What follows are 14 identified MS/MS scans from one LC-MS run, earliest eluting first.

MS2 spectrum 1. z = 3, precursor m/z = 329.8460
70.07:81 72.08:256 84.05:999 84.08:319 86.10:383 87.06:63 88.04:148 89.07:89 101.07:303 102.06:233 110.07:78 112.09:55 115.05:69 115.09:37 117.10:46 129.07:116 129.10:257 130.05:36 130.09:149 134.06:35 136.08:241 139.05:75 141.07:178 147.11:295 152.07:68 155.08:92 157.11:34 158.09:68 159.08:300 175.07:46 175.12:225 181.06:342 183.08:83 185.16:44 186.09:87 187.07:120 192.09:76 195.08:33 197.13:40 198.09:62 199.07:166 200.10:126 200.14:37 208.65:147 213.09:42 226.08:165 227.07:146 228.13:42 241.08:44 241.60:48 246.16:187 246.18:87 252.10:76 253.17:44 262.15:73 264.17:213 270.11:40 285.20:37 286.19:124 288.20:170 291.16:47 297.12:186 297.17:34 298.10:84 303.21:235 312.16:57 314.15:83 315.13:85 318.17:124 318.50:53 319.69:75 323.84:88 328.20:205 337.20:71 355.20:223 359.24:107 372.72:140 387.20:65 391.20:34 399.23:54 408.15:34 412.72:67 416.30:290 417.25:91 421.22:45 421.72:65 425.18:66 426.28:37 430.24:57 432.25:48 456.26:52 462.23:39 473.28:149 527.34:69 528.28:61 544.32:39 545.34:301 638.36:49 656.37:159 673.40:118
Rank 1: QDAQEIRK - 99%
Modified residues: none
Backbone bonds with an ion: 7 of 7
Order not shown by the fragments: none
Marked peaks: Imm-E-H2O 84.05, Imm-L/I 86.10, Imm-K-NH3 84.08, a1 101.07, y4 545.34, y1 147.11, y3 416.30, y1-H2O 129.10, y2 303.21, Imm-E 102.06, y4-H2O++ 264.17, y5-H2O++ 328.20, b3-H2O 297.12, b2-H2O 226.08, y5-NH3 656.37, y1-NH3 130.09, Imm-D 88.04, y3++ 208.65, b2-NH3 227.07, y6++ 372.72, y2-NH3 286.19, y5 673.40, precursor-H2O+++ 323.84, b3 315.13, b3-NH3 298.10, y5++ 337.20, y4-H2O 527.34, b4-H2O 425.18, y7-NH3++ 421.72, y7++ 430.24, Imm-R-NH3 112.09, internal EIR 399.23, y3-NH3++ 200.14, y2-H2O 285.20

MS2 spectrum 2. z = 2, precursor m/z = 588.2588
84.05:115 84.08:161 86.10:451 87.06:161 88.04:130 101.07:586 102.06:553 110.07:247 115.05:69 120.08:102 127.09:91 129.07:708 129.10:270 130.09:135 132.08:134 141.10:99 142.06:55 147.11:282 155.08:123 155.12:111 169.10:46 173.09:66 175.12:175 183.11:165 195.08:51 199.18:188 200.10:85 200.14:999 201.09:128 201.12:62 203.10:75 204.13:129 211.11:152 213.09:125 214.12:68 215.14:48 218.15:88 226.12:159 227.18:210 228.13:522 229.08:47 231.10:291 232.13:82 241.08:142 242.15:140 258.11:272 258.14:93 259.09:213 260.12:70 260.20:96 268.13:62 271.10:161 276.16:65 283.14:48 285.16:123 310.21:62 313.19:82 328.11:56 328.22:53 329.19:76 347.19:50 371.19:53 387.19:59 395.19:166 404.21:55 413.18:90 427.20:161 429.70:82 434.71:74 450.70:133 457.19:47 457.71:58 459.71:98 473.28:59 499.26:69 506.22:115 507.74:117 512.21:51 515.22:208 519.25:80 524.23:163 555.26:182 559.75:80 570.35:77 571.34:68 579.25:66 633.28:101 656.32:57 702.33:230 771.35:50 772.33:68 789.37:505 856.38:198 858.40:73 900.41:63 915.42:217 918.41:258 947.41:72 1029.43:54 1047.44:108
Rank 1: GAEESFQRHD - 99%
Modified residues: none
Backbone bonds with an ion: 8 of 9
Order not shown by the fragments: H9-D10
Marked peaks: b2 129.07, a2 101.07, Imm-E 102.06, y6 789.37, b3 258.11, y7 918.41, Imm-H 110.07, y5 702.33, y8-H2O++ 515.22, y4 555.26, y6++ 395.19, y8++ 524.23, y2 271.10, y3 427.20, y7-H2O++ 450.70, Imm-D 88.04, Imm-E-H2O 84.05, y8 1047.44, Imm-F 120.08, y7++ 459.71, y9++ 559.75, y6-NH3 772.33, precursor-H2O++ 579.25, y8-H2O 1029.43

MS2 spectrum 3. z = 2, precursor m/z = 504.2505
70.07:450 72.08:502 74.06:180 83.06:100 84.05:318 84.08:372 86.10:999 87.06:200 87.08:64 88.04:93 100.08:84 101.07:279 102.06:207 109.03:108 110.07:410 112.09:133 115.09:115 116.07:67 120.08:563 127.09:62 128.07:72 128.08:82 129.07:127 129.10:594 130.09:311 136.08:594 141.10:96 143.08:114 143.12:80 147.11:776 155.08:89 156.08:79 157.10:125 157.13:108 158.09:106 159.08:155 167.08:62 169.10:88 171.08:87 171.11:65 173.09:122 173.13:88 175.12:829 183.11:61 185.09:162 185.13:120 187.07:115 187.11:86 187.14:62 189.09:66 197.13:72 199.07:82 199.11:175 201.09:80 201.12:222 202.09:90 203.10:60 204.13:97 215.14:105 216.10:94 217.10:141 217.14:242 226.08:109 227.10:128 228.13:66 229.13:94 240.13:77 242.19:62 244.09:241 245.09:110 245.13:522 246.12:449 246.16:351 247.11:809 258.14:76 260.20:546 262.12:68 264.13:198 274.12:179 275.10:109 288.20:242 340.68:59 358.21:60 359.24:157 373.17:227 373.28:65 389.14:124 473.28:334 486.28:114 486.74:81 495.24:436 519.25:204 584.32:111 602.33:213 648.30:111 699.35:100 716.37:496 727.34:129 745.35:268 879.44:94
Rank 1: QYNENLAR - 99%
Modified residues: none
Backbone bonds with an ion: 7 of 7
Order not shown by the fragments: none
Marked peaks: Imm-L/I 86.10, y1 175.12, Imm-Y 136.08, y6 716.37, precursor-H2O++ 495.24, y2 246.16, y4 473.28, Imm-E-H2O 84.05, a1 101.07, y5 602.33, Imm-E 102.06, Imm-N 87.06, a2 264.13, b2-H2O 274.12, y3 359.24, Imm-R-NH3 112.09, b3-NH3 389.14, y5-H2O 584.32, b2-NH3 275.10, y1-NH3 158.09, y6-NH3 699.35, y2-NH3 229.13, y7 879.44

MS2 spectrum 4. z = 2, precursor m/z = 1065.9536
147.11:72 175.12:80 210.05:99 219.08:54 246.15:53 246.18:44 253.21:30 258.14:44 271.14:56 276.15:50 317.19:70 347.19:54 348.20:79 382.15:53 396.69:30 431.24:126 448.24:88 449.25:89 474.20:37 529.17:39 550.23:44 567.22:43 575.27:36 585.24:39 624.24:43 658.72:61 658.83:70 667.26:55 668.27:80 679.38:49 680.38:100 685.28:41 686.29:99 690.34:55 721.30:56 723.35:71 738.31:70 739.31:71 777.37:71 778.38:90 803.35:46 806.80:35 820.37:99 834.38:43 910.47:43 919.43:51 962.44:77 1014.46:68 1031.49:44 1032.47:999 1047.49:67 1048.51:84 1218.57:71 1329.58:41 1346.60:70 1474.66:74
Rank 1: M(ox)AYM(ox)QQQQQQMQEEAAR - 99%
Modified residues: oxidation on M1 and oxidation on M4
Backbone bonds with an ion: 12 of 16
Order not shown by the fragments: M1-A2, M11-Q12
Marked peaks: y1 175.12, y8 962.44, y12 1474.66, y10 1218.57, y11 1346.60, y3 317.19, b2 219.08, y2 246.15, b3 382.15, y7 834.38, y11-NH3 1329.58, b4 529.17, y5 575.27

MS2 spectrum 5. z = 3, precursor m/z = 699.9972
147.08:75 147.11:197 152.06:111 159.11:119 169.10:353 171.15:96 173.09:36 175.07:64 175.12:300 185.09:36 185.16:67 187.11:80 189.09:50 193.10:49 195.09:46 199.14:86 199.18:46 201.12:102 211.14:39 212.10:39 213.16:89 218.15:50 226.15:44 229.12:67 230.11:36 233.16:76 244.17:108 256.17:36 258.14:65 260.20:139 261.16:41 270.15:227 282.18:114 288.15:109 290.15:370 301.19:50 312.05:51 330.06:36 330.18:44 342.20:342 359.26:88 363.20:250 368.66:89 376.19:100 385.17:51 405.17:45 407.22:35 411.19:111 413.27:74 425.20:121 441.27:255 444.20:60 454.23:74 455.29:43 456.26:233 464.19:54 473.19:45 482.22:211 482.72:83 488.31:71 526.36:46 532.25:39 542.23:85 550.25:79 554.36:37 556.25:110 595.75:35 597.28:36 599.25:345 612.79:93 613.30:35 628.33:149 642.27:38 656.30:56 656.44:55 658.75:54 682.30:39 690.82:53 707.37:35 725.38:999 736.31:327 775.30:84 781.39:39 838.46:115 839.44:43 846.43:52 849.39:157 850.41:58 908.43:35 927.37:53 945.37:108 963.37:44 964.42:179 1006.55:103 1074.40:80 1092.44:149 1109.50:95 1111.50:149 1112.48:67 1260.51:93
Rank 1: GYNHSTDSTEPAIPPSEAPK - 90%
Modified residues: none
Backbone bonds with an ion: 8 of 19
Order not shown by the fragments: G1-D7, S8-T9, P11-A12, P15-A18
Marked peaks: y7 725.38, y7++ 363.20, internal PPSEA 482.22, y1 147.11, y6 628.33, b10 1092.44, y8 838.46, internal PAI 282.18, internal PPSE 411.19, y2 244.17, b9-H2O 945.37, y10 1006.55, b12 1260.51, b7 775.30, b10-H2O 1074.40, internal PSEA 385.17, a2 193.10, b9-H2O++ 473.19, y2-H2O 226.15, b9 963.37, b6-H2O 642.27, y7-H2O 707.37

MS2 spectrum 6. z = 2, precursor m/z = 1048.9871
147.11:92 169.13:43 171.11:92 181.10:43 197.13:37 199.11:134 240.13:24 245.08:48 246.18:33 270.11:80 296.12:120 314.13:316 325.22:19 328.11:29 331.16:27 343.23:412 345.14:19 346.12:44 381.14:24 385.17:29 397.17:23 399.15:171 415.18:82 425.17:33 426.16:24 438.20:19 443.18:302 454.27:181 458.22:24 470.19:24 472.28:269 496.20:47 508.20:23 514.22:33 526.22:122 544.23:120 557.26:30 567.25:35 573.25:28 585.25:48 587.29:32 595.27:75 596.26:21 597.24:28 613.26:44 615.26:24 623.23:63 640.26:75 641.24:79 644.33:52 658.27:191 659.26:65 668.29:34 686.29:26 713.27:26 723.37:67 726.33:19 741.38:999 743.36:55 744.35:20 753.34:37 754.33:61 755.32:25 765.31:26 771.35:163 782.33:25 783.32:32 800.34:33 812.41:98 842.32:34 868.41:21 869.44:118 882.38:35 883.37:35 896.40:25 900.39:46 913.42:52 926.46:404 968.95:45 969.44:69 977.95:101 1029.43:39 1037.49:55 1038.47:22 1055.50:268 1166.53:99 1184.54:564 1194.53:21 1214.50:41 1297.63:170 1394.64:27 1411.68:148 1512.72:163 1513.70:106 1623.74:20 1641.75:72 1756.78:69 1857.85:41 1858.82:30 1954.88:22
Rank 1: AAPTDETNIEEGGAPGDEPVK - 99%
Modified residues: none
Backbone bonds with an ion: 18 of 20
Order not shown by the fragments: G16-D17
Marked peaks: y7 741.38, y12 1184.54, y3 343.23, y10 926.46, internal PTD 314.13, internal PTDE 443.18, y4 472.28, y11 1055.50, internal PTDETN 658.27, y4-H2O 454.27, internal PGDE 399.15, y13 1297.63, y15 1512.72, y14 1411.68, internal PT 199.11, internal PTD-H2O 296.12, internal PTDET 544.23, y9 869.44, y19++ 977.95, y12-H2O 1166.53, y8 812.41, internal PT-CO 171.11, y1 147.11, internal PGD 270.11, internal PGDEPV 595.27, y16 1641.75, y19-NH3++ 969.44, y17 1756.78, y7-H2O 723.37, y11-H2O 1037.49, y6 644.33, b9 913.42, internal DE 245.08, b6 585.25, internal PGDEP 496.20, y19-H2O++ 968.95, internal TDE 346.12, internal PV-CO 169.13, internal PT-H2O 181.10, y18 1857.85, internal PV 197.13, b6-H2O 567.25, b7-H2O 668.29, y2 246.18, b8 800.34, b8-NH3 783.32, a6 557.26, internal APTD 385.17, internal TDE-H2O 328.11, y14-NH3 1394.64, b7 686.29, b9-NH3 896.40, b8-H2O 782.33, internal ETNI 458.22, b3 240.13, y11-NH3 1038.47, y19 1954.88, y16-H2O 1623.74, internal ETN 345.14, b5-H2O 438.20

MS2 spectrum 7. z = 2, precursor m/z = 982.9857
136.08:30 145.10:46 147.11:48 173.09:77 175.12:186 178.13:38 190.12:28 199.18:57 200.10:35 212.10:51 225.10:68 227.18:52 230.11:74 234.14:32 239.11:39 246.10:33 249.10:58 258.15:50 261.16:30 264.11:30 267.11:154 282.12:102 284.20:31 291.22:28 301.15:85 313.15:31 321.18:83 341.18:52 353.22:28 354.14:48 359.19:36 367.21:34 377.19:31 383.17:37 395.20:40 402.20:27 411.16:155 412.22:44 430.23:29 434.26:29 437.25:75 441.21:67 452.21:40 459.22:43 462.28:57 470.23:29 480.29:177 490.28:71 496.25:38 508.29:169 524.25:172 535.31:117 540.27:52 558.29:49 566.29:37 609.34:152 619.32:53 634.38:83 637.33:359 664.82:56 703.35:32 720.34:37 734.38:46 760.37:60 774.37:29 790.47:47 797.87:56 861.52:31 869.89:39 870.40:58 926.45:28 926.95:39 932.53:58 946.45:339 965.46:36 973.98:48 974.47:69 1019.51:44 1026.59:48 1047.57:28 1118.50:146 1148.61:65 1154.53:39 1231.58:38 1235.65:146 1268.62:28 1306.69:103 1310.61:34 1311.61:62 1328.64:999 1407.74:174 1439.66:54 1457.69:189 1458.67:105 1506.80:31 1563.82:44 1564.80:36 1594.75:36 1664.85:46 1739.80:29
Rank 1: ILGSHEPIGDWGHEYVR - 99%
Modified residues: none
Backbone bonds with an ion: 14 of 16
Order not shown by the fragments: G9-D10, Y15-V16
Marked peaks: y11 1328.64, b6 637.33, y7 946.45, y12 1457.69, y1 175.12, a5 480.29, b5 508.29, internal GSHE 411.16, internal HE 267.11, a6 609.34, y9 1118.50, internal GSH 282.12, y3 437.25, b5-H2O 490.28, precursor-NH3++ 974.47, internal SH 225.10, y11-NH3 1311.61, y6 760.37, internal HE-H2O 249.10, y15++ isotope 870.40, a2 199.18, y11++ 664.82, y13++ 797.87, y12-H2O 1439.66, b6-H2O 619.32, b2 227.18, internal LGS 258.15, internal SHE 354.14, precursor-H2O++ 973.98, b7 734.38, b10 1019.51, internal LGSH 395.20, internal HE-CO 239.11, y16++ isotope 926.95, y15++ 869.89, y10 1231.58, y12-H2O++ 720.34, y4 566.29, y13 1594.75, y11-H2O 1310.61, y5 703.35, b3 284.20, Imm-Y 136.08, internal GSH-H2O 264.11, y16++ 926.45, b4-H2O 353.22

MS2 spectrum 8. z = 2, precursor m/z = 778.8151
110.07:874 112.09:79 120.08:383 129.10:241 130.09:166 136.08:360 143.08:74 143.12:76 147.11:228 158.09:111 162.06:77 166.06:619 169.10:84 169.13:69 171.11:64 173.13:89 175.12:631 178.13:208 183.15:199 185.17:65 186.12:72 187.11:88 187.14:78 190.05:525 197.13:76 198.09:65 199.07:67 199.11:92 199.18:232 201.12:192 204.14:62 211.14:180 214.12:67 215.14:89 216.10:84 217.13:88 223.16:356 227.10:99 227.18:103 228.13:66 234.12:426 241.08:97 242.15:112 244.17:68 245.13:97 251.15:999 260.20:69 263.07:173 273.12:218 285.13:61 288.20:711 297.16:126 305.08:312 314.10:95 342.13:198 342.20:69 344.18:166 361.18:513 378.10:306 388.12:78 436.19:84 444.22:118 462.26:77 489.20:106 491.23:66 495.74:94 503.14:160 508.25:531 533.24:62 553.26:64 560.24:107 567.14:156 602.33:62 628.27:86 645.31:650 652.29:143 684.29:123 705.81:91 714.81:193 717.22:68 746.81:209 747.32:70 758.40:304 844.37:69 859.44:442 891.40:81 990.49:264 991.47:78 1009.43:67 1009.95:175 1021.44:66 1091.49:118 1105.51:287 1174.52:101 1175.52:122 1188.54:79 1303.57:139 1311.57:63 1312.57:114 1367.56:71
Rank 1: (ac)-M(ox)DM(ox)DMTLHFGER - 99%
Modified residues: acetylation on the N-terminus, oxidation on M1 and oxidation on M3
Backbone bonds with an ion: 10 of 11
Order not shown by the fragments: G10-E11
Marked peaks: Imm-H 110.07, y5 645.31, y1 175.12, y4 508.25, b1 190.05, y3 361.18, y7 859.44, Imm-F 120.08, b2 305.08, internal DM(ox)D 378.10, y6 758.40, y9 1105.51, y8 990.49, b4-CH4SO 503.14, b4 567.14, y11-CH4SO++ 652.29, y11-CH4SO 1303.57, y11++ 684.29, y1-NH3 158.09, b2-CH4SO 241.08, y8++ 495.74, Imm-R-NH3 112.09, b3-CH4SO 388.12, a1 162.06, y11 1367.56, y4-NH3 491.23, y9++ 553.26

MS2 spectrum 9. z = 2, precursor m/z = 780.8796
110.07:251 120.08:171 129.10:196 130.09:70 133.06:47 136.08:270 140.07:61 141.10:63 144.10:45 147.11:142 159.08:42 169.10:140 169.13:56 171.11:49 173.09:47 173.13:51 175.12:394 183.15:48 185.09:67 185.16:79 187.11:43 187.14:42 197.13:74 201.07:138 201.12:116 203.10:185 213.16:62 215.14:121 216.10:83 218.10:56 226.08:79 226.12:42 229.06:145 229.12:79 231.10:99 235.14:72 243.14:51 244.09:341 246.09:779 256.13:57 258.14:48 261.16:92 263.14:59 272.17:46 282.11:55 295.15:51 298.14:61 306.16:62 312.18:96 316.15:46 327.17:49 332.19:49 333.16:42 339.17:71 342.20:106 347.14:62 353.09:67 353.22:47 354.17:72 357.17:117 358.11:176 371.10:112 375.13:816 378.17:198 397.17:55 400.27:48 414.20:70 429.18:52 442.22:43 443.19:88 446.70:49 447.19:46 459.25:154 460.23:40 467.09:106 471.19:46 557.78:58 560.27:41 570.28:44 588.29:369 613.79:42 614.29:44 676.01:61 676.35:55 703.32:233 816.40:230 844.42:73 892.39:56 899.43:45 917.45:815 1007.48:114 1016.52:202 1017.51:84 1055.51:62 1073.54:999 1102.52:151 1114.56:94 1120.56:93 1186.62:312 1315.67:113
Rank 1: MNELGVTIDEFHR - 99%
Modified residues: none
Backbone bonds with an ion: 11 of 12
Order not shown by the fragments: M1-N2
Marked peaks: y9 1073.54, b3 375.13, y7 917.45, b2 246.09, y1 175.12, y4 588.29, internal NE 244.09, y10 1186.62, Imm-H 110.07, y5 703.32, y6 816.40, y8 1016.52, b3-NH3 358.11, Imm-F 120.08, y3 459.25, b10 1102.52, b2-NH3 229.06, internal TI 215.14, internal VT 201.12, y11 1315.67, y2 312.18, internal NE-CO 216.10, internal ID 229.12, internal NE-H2O 226.08, internal TI-H2O 197.13, internal NELG 414.20, a3 347.14, a2 218.10, y2-NH3 295.15, internal VT-CO 173.13, internal EL 243.14, internal LG 171.11, internal GVT 258.14, b4-NH3 471.19, y7-H2O 899.43, y4-H2O 570.28, y3-NH3 442.22, internal TI-CO 187.14

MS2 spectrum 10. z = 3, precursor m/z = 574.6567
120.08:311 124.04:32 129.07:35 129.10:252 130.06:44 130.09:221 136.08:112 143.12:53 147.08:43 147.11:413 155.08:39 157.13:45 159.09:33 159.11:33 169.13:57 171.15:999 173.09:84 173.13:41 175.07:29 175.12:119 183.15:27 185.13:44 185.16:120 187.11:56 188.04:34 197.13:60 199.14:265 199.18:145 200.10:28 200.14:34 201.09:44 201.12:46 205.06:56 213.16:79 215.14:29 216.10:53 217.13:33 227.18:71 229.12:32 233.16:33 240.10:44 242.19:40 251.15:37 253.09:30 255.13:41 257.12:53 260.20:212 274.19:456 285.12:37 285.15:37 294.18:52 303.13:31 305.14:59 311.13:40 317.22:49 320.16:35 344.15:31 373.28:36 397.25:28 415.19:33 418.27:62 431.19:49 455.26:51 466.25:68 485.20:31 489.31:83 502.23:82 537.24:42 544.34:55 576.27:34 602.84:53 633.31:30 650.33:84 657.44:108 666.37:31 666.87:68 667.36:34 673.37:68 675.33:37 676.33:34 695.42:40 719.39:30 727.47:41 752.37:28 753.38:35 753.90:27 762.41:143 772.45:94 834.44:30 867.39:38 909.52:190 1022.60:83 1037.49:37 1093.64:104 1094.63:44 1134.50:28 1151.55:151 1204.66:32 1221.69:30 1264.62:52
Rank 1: VVSSQQAIHDLGNILK - 99%
Modified residues: none
Backbone bonds with an ion: 11 of 15
Order not shown by the fragments: S3-Q5, G12-N13
Marked peaks: a2 171.15, y1 147.11, b2 199.14, y1-H2O 129.10, y1-NH3 130.09, y2 260.20, y8 909.52, internal IL-CO 199.18, y14++ 762.41, y6 657.44, y10 1093.64, y7 772.45, y9 1022.60, internal IL 227.18, y12-NH3++ 666.87, internal VS 187.11, y5 544.34, y11-NH3++ 602.84, internal SQ 216.10, internal QQ 257.12, y8++ 455.26, internal SSQQ 431.19, internal DL-CO 201.12, internal AI-CO 157.13, internal AI 185.13, internal SS-CO 147.08, y2-H2O 242.19, internal IH 251.15, internal SSQ-H2O 285.12, internal LGN 285.15, y3 373.28, internal SQQA 415.19, internal VS-CO 159.11, internal DL 229.12, y11-NH3 1204.66, y12-H2O++ 666.37, internal SSQ 303.13, internal SQQ 344.15, internal HD 253.09, y11 1221.69, internal SS 175.07, internal QA 200.10, y14-NH3++ 753.90

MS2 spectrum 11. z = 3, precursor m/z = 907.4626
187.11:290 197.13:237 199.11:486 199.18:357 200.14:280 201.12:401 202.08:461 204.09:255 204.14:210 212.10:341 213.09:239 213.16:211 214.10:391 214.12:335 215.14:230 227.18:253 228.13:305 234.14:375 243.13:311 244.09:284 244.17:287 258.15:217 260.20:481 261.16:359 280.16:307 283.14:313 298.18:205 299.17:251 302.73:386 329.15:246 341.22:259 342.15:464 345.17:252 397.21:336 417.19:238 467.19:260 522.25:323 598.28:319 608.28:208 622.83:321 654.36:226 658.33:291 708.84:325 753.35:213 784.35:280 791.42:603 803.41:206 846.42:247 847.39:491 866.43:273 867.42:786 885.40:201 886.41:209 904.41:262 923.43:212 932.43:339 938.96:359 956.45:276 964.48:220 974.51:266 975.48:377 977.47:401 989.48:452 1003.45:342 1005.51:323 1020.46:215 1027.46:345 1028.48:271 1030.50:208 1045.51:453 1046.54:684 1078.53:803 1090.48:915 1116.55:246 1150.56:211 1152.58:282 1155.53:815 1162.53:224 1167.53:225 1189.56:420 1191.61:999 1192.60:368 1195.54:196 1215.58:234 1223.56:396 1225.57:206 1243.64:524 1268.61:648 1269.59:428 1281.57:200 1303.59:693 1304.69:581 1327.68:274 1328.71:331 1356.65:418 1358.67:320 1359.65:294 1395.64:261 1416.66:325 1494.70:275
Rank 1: KFDDNNLGADVNIILTADHGHAEIK - 99%
Modified residues: none
Backbone bonds with an ion: 13 of 24
Order not shown by the fragments: K1-L7, A9-D10, A17-D18, H21-E23, I24-K25
Marked peaks: y11 1191.61, b10 1090.48, y10 1078.53, b12 1303.59, y7 791.42, y12 1304.69, b7 847.39, y2 260.20, b11 1189.56, y9 977.47, b13 1416.66, b13++ 708.84, internal GAD 244.09, b8 904.41, internal NII 341.22, y5++ 299.17, internal DVN 329.15, y6 654.36, b8-H2O 886.41

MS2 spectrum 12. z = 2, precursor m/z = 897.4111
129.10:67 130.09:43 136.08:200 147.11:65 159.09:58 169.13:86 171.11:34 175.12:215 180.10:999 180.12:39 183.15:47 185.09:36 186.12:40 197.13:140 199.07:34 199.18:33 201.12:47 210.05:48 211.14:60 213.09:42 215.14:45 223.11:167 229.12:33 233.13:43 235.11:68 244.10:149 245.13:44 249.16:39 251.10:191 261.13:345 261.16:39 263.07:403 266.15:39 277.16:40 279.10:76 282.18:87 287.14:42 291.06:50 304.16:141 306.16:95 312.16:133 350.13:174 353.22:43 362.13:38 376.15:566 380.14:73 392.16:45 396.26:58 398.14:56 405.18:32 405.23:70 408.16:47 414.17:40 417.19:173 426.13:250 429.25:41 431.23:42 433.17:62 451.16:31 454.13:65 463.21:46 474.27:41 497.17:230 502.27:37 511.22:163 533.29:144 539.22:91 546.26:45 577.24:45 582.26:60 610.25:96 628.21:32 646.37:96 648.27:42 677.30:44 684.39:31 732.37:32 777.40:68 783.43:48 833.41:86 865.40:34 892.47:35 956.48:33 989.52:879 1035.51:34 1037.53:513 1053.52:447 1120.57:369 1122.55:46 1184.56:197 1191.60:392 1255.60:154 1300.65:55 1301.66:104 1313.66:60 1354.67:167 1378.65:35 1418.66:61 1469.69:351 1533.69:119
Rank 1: IM(ox)DYAMPYM(ox)IQVMR - 85%; or IM(ox)DYAM(ox)PYMIQVMR - 15%
Modified residues: oxidation on M2 and oxidation on M9
Backbone bonds with an ion: 11 of 13
Order not shown by the fragments: I1-M2, Y8-M9
Marked peaks, assuming the first: y8-CH4SO 989.52, b3 376.15, y8 1053.52, y10-CH4SO 1191.60, y9-CH4SO 1120.57, y12-CH4SO 1469.69, b2 261.13, internal M(ox)DY 426.13, internal M(ox)DYA 497.17, y1 175.12, Imm-Y 136.08, y9 1184.56, internal DYA 350.13, y11-CH4SO 1354.67, a4 511.22, y10 1255.60, y4 533.29, b2-CH4SO 197.13, b3-CH4SO 312.16, y12 1533.69, b5 610.25, y5 646.37, y2 306.16, b4 539.22, y3 405.23, y11 1418.66, a5 582.26, internal PYM(ox) 408.16, b5-CH4SO 546.26, internal MPY 392.16, b6-CH4SO 677.30, a2 233.13, y7-CH4SO 892.47, y7 956.48

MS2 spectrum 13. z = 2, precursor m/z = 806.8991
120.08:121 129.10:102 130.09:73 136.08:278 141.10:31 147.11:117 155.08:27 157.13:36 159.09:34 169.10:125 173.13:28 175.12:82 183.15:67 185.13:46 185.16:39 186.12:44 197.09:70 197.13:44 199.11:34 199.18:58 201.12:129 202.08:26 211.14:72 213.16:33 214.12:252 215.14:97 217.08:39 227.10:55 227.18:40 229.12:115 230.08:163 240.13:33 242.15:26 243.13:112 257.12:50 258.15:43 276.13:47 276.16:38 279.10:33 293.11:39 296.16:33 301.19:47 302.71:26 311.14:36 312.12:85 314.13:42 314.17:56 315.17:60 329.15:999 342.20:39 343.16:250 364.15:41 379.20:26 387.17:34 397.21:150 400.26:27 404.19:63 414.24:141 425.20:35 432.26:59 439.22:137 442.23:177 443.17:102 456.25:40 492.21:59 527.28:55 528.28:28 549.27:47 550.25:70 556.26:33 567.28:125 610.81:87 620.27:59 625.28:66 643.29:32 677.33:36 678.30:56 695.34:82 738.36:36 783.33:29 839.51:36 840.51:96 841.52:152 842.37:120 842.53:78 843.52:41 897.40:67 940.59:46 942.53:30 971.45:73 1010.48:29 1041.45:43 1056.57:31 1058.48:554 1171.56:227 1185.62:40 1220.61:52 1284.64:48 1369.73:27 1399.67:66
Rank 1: VNDLISEFQQYEK - 99%
Modified residues: none
Backbone bonds with an ion: 10 of 12
Order not shown by the fragments: V1-N2, E7-F8
Marked peaks: b3 329.15, y8 1058.48, Imm-Y 136.08, b2 214.12, internal NDL 343.16, y9 1171.56, b4 442.23, internal ND 230.08, a4 414.24, y3 439.22, internal IS 201.12, y4 567.28, Imm-F 120.08, y1 147.11, internal DL 229.12, y1-H2O 129.10, b3-NH3 312.12, y5 695.34, y1-NH3 130.09, y7 971.45, y4-NH3 550.25, b2-NH3 197.09, y11 1399.67, internal FQQ 404.19, internal SEFQ 492.21, internal LI-CO 199.18, y5-NH3 678.30, internal QQ 257.12, y10 1284.64, internal FQ 276.13, y4-H2O 549.27, a2 186.12, y2-H2O 258.15, y8-NH3 1041.45, internal SEF 364.15, internal NDLI 456.25, internal LI 227.18, internal YE 293.11, internal SE 217.08, internal DLI 342.20, y2 276.16, b3-H2O 311.14, y5-H2O 677.33, b4-NH3 425.20, internal IS-CO 173.13, internal ND-CO 202.08

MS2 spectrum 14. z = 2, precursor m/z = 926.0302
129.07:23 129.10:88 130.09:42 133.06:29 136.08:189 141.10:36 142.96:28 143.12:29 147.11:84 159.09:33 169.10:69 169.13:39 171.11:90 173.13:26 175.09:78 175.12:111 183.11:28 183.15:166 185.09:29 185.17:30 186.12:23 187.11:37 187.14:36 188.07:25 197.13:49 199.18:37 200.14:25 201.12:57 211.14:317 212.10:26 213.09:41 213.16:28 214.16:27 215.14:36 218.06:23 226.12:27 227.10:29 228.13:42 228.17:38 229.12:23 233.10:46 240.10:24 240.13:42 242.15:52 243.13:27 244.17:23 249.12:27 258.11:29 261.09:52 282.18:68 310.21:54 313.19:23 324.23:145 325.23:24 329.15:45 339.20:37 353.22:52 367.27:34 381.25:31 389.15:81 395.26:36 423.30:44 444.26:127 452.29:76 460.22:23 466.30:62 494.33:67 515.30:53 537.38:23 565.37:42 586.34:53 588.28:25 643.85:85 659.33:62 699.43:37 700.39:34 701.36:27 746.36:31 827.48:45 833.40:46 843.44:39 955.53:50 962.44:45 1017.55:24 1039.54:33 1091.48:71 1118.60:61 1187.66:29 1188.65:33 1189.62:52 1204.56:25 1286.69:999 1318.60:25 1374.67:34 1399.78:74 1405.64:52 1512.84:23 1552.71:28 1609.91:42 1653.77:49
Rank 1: VAAPLLPAYQQLAAPATR - 99%
Modified residues: none
Backbone bonds with an ion: 14 of 17
Order not shown by the fragments: V1-A2, P15-T17
Marked peaks: y12 1286.69, internal PL 211.14, Imm-Y 136.08, internal PL-CO 183.15, internal PLL 324.23, y4 444.26, y1 175.12, b2 171.11, y12++ 643.85, b5 452.29, y13 1399.78, internal AP 169.10, internal APL 282.18, y10 1118.60, y6 586.34, y5 515.30, b3 242.15, internal AAPL 353.22, y11 1189.62, y9 955.53, y8 827.48, y15 1609.91, internal AAP 240.13, b6 565.37, b4 339.20, y7 699.43, internal AP-CO 141.10, y13++ 700.39, a2 143.12, a3 214.16, internal PAYQQ 588.28, a6 537.38, internal PAYQ 460.22, internal QLA 313.19, y14 1512.84

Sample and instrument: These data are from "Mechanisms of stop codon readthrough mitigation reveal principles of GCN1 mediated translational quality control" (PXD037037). The study covers Caenorhabditis elegans and Homo sapiens. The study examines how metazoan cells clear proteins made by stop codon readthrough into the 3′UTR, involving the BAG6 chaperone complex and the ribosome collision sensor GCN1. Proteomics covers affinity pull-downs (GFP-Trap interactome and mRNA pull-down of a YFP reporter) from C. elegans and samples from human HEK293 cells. Digestion was done with trypsin. Acquired on Q Exactive HF with HCD.